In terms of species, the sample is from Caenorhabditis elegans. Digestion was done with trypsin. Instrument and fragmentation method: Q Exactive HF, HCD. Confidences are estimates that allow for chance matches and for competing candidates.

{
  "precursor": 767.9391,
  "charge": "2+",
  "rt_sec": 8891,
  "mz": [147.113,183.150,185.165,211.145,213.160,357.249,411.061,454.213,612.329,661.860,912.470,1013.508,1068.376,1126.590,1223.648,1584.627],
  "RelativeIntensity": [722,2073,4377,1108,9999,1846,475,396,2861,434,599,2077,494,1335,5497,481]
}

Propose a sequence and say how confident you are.
LVVPLTC[Carbamidomethyl]FFTPLK
Confidence: confident

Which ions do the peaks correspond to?
y1 +K (147.11), y3 +PL (357.25), y7 (912.47), y8 +T (1013.51), y9 +L (1126.59), y10 +P (1223.65), y10^2 (612.33), y11^2 +V (661.86), b2 +LV (213.16), a2 (185.17), PL-CO internal (183.15), PL internal (211.15)